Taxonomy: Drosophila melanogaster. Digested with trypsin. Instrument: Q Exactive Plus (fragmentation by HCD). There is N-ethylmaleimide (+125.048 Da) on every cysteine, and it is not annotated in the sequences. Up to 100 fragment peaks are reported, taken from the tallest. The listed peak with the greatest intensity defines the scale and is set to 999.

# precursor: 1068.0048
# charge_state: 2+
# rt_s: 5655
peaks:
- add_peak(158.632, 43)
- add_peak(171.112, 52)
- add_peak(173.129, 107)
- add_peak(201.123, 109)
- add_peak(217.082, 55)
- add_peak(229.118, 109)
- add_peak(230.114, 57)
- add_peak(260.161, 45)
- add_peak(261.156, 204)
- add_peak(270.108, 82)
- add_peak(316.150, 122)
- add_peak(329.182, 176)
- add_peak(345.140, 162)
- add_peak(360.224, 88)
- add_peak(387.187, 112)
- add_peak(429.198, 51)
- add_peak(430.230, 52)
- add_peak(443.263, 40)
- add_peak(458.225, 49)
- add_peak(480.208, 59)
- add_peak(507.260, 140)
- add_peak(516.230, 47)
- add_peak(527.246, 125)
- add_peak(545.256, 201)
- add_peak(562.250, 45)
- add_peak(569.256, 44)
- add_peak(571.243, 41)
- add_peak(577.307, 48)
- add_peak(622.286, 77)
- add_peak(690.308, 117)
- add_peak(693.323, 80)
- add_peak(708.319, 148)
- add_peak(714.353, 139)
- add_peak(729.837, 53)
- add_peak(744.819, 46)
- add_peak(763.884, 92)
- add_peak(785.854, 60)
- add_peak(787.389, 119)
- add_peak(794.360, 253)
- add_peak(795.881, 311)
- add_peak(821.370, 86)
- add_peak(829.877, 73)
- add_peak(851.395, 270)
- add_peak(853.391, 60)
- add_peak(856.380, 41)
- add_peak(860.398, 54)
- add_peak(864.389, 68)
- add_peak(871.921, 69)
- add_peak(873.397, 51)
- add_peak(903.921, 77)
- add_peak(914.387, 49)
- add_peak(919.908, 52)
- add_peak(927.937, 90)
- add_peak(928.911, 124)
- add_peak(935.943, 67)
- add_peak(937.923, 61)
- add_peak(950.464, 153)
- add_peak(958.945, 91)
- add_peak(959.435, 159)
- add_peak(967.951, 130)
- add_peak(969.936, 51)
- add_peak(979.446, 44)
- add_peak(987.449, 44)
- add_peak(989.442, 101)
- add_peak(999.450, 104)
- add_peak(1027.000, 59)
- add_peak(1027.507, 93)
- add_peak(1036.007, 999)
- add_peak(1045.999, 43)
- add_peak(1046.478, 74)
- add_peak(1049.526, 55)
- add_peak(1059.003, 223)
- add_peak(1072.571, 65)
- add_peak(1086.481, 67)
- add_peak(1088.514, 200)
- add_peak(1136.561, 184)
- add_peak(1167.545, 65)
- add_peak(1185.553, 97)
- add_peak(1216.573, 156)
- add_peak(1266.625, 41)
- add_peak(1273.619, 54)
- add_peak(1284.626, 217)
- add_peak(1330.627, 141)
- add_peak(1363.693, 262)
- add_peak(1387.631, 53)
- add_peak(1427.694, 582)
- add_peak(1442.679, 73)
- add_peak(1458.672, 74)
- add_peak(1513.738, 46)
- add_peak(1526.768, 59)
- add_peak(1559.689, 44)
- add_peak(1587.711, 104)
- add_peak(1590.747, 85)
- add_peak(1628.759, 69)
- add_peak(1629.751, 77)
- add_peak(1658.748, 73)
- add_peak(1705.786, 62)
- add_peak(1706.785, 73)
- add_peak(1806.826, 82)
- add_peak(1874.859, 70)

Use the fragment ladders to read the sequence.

In neutral form, the 2+ precursor at m/z 1068.0048 has a mass of 2133.995 Da.

Beginning at water plus a proton (19.018), read the y ions from the C-terminus:
y? 261.156: +242.138 = a gap that may be E + L/I, or K + N (this step gives no order)
y? 360.224: +99.068 = V
y? 507.260: +147.036 = M(+15.99)
y? 622.286: +115.026 = D
y? 693.323: +71.037 = A
y? 851.395: +158.072 = a gap that may be A + S, or G + T (this step gives no order)
y? 950.464: +99.069 = V
y? 1049.526: +99.062 = V
y? 1136.561: +87.035 = S
y? 1273.619: +137.058 = H
y? 1330.627: +57.008 = G
y? 1427.694: +97.067 = P
y? 1590.747: +163.053 = Y
y? 1705.786: +115.039 = D
y? 1806.826: +101.040 = T
Last y -> MH+ (whole peptide): 328.18 = residues left unassigned

The b series goes from the N-terminus, and its starting value is a proton (1.007):
b2 201.123: +200.116 = a gap that may be L/I + S, or T + V (this step gives no order)
b3 329.182: +128.059 = Q
b4 430.230: +101.048 = T
b5 545.256: +115.026 = D
b6 708.319: +163.063 = Y
b? 999.450: +291.131 = a gap that may be Q + Y (this step gives no order)
b? 1086.481: +87.031 = S
b? 1185.553: +99.072 = V
b? 1284.626: +99.073 = V
b? 1442.679: +158.053 = a gap that may be A + S, or G + T (this step gives no order)
b? 1628.759: +186.080 = a gap that may be W, or A + D, or E + G (this step gives no order)
b? 1874.859: +246.100 = a gap that may be M(+15.99) + V (this step gives no order)
Gap between the last b ion and the whole peptide (MH+, less water): 242.13 = a gap that may be E + L/I, or K + N (this step gives no order)

Sequence with mass gaps: [gap 200.116]QTDYPGHSVV[gap 158.053]ADM(+15.99)V[gap 242.138].

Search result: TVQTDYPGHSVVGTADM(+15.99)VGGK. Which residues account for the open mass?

200.116: TV, 200.116 by calculation
158.053: GT, 158.069 by calculation
242.138: GGK, 242.138 by calculation
Its calculated mass is 2134.000 Da, and the precursor gives 2133.995.

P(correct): 99%
Explained peaks:
| m/z | ion |
|---|---|
| 173.13 | a2 |
| 201.12 | b2 |
| 217.08 | int. TD |
| 230.11 | int. QT |
| 261.16 | y3 |
| 329.18 | b3 |
| 345.14 | int. QTD |
| 360.22 | y4 |
| 430.23 | b4 |
| 443.26 | y5-CH4SO |
| 507.26 | y5 |
| 527.25 | b5-H2O |
| 545.26 | b5 |
| 577.31 | int. PGHSVV |
| 622.29 | y6 |
| 690.31 | b6-H2O |
| 693.32 | y7 |
| 708.32 | b6 |
| 714.35 | y15++ |
| 763.88 | y16-CH4SO++ |
| 787.39 | y9-CH4SO |
| 795.88 | y16++ |
| 851.40 | y9 |
| 853.39 | y17++ |
| 871.92 | y18-CH4SO++ |
| 903.92 | y18++ |
| 937.92 | b18++ |
| 950.46 | y10 |
| 958.95 | y19-H2O++ |
| 959.44 | y19-NH3++ |
| 967.95 | y19++ |
| 999.45 | b9 |
| 1036.01 | precursor-CH4SO++ |
| 1049.53 | y11 |
| 1059.00 | precursor-H2O++ |
| 1086.48 | b10 |
| 1136.56 | y12 |
| 1167.55 | b11-H2O |
| 1185.55 | b11 |
| 1266.63 | b12-H2O |
| 1273.62 | y13 |
| 1284.63 | b12 |
| 1330.63 | y14 |
| 1363.69 | y15-CH4SO |
| 1427.69 | y15 |
| 1442.68 | b14 |
| 1513.74 | b15 |
| 1526.77 | y16-CH4SO |
| 1590.75 | y16 |
| 1628.76 | b16 |
| 1629.75 | b16 M+1 |
| 1705.79 | y17 |
| 1706.79 | y17 M+1 |
| 1806.83 | y18 |
| 1874.86 | b18 |